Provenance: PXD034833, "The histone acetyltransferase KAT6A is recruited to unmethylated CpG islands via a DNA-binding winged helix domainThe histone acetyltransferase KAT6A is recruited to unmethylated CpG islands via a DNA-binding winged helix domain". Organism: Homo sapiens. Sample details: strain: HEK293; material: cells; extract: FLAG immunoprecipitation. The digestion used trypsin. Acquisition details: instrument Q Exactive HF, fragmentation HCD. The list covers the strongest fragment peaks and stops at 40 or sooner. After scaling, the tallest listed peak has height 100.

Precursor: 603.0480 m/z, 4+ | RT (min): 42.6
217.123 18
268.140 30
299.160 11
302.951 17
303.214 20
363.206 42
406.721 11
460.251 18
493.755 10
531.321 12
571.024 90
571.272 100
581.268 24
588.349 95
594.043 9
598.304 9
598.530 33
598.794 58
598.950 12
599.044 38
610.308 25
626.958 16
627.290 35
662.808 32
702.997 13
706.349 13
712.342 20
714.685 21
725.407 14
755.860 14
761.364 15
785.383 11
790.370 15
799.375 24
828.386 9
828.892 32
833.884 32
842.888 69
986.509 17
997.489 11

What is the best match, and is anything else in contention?
[Gln->pyro-Glu]-QRPSEERIC[Carbamidomethyl]NAVSSSHGLDRK [very high]

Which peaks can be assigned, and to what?
b2 (268.140); y2 (303.214); y6²⁺ (363.206); y7²⁺ (406.721); y9²⁺ (493.755); y4 (531.321); b5 (581.268); y5 (588.349); precursor-NH3⁴⁺ (598.794); precursor-NH3⁴⁺ 13C (599.044); y16³⁺ (610.308); b17³⁺ (626.958); b10²⁺ (627.290); b11²⁺ (662.808); b19³⁺ (702.997); b12²⁺ (712.342); y19³⁺ (714.685); y6 (725.407); b13²⁺ (755.860); b14-H2O²⁺ (790.370); b14²⁺ (799.375); b15-H2O²⁺ (833.884); b15²⁺ (842.888); y9 (986.509)